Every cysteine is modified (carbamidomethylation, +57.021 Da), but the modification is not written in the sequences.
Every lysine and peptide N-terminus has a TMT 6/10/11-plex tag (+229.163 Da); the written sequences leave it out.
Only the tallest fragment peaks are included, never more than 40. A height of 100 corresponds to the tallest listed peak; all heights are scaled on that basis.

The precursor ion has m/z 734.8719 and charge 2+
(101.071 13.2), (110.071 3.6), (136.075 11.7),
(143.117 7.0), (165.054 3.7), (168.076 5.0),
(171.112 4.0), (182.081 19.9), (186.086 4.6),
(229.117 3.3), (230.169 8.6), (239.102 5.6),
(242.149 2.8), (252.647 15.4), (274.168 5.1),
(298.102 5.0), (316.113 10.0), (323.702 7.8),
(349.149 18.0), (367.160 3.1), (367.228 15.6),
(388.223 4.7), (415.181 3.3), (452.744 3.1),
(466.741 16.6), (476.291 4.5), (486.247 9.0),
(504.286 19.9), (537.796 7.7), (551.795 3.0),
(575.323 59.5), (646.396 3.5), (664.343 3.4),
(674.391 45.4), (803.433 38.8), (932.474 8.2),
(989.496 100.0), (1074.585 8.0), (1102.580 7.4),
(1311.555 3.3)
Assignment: HHAVEEGIQGY - high, 99%
Modified residues: only the fixed ones; Theoretical neutral mass: 1467.7309 Da; Precursor error: -1.1 ppm; Cleavages seen: 10 of 10; From protein: Spectrin beta chain (NEMVEDRAFT_v1g165235, A7S1C0); Species: Nematostella vectensis; Specificity: one end was not made by the enzyme; Order not fixed by the main ion series: none
Peaks accounted for: 101.071 [imm Q], 110.071 [imm H], 136.075 [imm Y], 143.117 [AV-28 internal], 171.112 [AV internal], 182.081 [y1], 186.086 [QG internal], 229.117 [VE internal], 230.169 [whole tag], 239.102 [y2], 242.149 [IQ internal], 298.102 [EEG-18 internal], 316.113 [EEG internal], 349.149 [y3-18], 367.160 [y3], 367.228 [b1], 415.181 [VEEG internal], 466.741 [b6^2], 476.291 [a2], 486.247 [b7-18^2], 504.286 [b2], 551.795 [b8^2], 575.323 [b3], 646.396 [a4], 674.391 [b4], 803.433 [b5], 932.474 [b6], 989.496 [b7], 1074.585 [a8], 1102.580 [b8]

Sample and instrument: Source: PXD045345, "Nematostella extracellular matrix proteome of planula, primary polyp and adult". Biological source: Nematostella vectensis. The sample: material: decellularized mesoglea (extracellular matrix). Enzyme: trypsin. For these measurements the instrument was Q Exactive.